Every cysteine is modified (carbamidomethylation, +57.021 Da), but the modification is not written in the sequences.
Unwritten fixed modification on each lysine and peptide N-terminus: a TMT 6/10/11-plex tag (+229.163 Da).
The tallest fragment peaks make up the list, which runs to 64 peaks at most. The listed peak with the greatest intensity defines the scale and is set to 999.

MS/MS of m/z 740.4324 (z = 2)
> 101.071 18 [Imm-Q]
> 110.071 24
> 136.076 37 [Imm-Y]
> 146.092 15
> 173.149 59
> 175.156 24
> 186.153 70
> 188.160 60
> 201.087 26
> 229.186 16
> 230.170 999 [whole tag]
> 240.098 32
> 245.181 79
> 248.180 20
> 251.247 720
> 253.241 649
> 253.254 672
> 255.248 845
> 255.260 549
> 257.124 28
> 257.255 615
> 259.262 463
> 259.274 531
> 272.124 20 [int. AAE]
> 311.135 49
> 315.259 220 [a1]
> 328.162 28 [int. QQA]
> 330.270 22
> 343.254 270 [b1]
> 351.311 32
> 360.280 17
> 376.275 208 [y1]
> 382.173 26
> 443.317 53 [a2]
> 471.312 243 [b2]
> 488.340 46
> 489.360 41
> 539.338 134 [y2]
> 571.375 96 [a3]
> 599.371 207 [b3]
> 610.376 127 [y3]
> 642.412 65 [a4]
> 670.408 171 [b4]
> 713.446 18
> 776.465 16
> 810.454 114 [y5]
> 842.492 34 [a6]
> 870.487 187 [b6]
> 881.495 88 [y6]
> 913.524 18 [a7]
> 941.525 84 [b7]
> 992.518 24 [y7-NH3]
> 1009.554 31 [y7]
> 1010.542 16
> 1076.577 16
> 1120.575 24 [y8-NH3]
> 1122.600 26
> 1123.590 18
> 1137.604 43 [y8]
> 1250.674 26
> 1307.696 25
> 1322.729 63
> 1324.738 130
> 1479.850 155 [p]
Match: LQQAAEAYK
Confidence: 99%
Lower-ranked matches: none
PTMs: only the fixed ones; Elemental formula: C61[13C]8H112N14[15N]2O19; Calculated mass: 1478.8499 Da; Mass error: +0.3 ppm; Backbone bonds with an ion: 7 of 8; Species: Mytilus galloprovincialis; Observed mass: 1478.850 Da

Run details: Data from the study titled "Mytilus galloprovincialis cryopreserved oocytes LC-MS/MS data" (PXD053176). This sample is of Mytilus galloprovincialis origin. Sample conditions: material: oocytes; multiplexed conditions: seawater control, DMSO 1.5 M, ethylene glycol 1.5 M, each cryoprotectant with flash freezing or monitored slow freezing; fraction: 4. The peptides result from digestion with trypsin. For these measurements the instrument was LTQ Orbitrap Elite.